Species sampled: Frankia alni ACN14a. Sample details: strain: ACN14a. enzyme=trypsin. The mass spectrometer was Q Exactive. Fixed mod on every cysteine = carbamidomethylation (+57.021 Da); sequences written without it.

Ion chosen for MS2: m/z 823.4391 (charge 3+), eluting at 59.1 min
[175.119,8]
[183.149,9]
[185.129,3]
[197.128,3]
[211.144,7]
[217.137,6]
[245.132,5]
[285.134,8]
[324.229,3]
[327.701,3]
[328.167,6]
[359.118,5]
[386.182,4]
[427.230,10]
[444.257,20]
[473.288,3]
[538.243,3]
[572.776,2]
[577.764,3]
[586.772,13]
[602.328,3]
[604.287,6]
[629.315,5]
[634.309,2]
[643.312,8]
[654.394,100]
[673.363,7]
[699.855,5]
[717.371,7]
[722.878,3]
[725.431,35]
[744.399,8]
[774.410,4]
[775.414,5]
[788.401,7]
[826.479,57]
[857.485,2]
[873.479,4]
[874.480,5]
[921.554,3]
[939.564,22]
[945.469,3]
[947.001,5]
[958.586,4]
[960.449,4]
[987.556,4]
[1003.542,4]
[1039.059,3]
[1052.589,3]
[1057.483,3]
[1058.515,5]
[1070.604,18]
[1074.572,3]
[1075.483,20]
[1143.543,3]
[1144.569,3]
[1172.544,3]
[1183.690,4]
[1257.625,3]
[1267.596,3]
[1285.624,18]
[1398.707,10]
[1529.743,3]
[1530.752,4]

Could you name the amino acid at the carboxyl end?
R (arginine).

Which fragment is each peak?
y1 +R 175.119
y4 +PAT 444.257
y6 +PI 654.394
y6++ 327.701
y7 +A 725.431
y8 +T 826.479
y9 +L 939.564
y10 +M 1070.604
y11 +L 1183.690
b2 +FH 285.134
b3 +T 386.182
b5 +FA 604.287
b6 +L 717.371
b9 +AGD 960.449
b10 +D 1075.483
b10++ 538.243
b11 +P 1172.544
b11++ 586.772
b12 +L 1285.624
b12++ 643.312
b13 +L 1398.707
b13++ 699.855
b14 +M 1529.743
y4-NH3 427.230
y9-H2O 921.554
y10-H2O 1052.589
b10-H2O 1057.483
b11-H2O++ 577.764
b12-H2O++ 634.309
a12 1257.625
int(PL-CO) 183.149
int(AL) 185.129
int(PL) 211.144
int(LM-CO) 217.137
int(LM) 245.132
int(PLL) 324.229
int(AGDD) 359.118
b14 13C 1530.752

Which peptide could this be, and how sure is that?
#1 FHTFALAGDDPLLMLTAPIPATR 0.99

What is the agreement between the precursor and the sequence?
Taking 823.4384 as the calculated m/z, the error equals +0.9 ppm.